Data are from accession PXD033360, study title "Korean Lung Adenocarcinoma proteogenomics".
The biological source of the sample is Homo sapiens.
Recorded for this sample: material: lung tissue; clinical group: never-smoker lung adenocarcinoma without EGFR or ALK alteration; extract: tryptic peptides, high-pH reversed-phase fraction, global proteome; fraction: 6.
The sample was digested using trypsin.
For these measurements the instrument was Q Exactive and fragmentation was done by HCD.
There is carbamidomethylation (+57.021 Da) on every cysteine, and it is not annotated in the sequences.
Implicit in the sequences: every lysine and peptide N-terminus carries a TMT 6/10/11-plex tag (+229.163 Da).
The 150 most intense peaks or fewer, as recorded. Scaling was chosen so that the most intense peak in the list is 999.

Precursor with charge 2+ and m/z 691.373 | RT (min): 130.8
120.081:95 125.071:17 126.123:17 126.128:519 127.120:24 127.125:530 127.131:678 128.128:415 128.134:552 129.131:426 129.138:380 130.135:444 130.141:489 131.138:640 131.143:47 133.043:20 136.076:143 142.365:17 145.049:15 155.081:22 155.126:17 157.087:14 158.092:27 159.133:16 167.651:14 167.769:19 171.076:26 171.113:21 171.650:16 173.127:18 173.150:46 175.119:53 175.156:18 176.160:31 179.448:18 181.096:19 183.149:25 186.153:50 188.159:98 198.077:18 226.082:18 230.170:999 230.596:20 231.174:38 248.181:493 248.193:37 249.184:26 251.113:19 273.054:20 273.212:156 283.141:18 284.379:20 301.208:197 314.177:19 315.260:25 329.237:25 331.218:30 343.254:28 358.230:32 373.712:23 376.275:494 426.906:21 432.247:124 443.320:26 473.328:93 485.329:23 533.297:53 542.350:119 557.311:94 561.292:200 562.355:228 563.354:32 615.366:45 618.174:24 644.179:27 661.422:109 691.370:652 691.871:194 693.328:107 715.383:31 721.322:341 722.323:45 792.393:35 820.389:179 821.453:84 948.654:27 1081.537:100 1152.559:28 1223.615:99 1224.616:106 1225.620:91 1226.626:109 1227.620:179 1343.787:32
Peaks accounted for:
y_1 +K 376.28
y_2 +W 562.36
y_3 +V 661.42
y_4 +C 821.45
y_6 +ME 1081.54
b_1 +A 301.21
b_2 +M 432.25
b_3 +E 561.29
b_4 +C 721.32
b_5 +V 820.39
a_1 273.21
a_3 533.30
a_4 693.33
a_5 792.39
precursor^2+ 691.37
imm C(cam) 133.04
tag ion 230.17
reporter 126.12
reporter 126.13
reporter 127.12
reporter 127.13
reporter 127.13
reporter 128.13
reporter 128.13
reporter 129.13
reporter 129.14
reporter 130.14
reporter 130.14
reporter 131.14
reporter 131.14
tag ion M+1 231.17
y_2 M+1 563.35
precursor^2+ M+1 691.87
b_4 M+1 722.32
What it could be: {"AMECVWK": "confident"}
Mods: only the fixed ones | Formula: C56[13C]8H102N12[15N]2O15S2